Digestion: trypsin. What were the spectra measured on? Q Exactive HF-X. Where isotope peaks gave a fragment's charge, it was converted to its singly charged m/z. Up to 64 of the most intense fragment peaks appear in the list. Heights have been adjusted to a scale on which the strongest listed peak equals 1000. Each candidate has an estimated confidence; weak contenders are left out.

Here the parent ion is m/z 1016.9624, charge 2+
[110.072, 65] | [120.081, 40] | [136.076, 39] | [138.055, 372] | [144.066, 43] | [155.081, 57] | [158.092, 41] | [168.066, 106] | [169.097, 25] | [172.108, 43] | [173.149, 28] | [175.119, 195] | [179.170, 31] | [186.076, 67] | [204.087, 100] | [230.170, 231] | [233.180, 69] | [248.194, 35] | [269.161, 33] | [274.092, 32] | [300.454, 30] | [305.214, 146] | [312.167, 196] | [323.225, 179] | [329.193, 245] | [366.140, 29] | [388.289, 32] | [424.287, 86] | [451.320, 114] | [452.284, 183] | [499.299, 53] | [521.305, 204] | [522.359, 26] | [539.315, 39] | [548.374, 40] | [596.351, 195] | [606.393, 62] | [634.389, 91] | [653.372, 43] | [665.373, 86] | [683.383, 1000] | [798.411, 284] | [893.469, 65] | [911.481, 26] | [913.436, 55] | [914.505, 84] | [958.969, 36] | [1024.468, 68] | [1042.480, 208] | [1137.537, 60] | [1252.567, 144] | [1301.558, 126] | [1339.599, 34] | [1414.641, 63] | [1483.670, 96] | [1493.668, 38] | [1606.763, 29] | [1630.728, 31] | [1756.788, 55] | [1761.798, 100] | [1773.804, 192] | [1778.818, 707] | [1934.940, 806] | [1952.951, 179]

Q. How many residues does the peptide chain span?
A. The peptide has 16 residues.

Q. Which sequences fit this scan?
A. [+304.2071]-FS[+79.9663]IGSDEDDSPGLPGR (99%)

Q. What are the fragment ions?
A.
y1 175.119
y3 329.193
y5 499.299
y6 596.351
y7 683.383
y8 798.411
y9 913.436
y10 1042.480
y13 1301.558
y14 1414.641
b1 452.284
y1-17 158.092
y3-17 312.167
y7-18 665.373
y10-18 1024.468
y15-98 1483.670
b2-98 521.305
b3-98 634.389
b6-98 893.469
b8-98 1137.537
b9-98 1252.567
b10-98 1339.599
b12-98 1493.668
b13-98 1606.763
a1 424.287
internal PG 155.081
imm(F) 120.081
intact tag 305.214

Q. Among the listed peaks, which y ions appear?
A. y1, y3, y5, y6, y7, y8, y9, y10, y13 and y14.

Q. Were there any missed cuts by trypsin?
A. No site was missed.

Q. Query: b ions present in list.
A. b1.

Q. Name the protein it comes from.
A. Anion exchange protein 3 (SLC4A3, P48751), residues 166 to 181.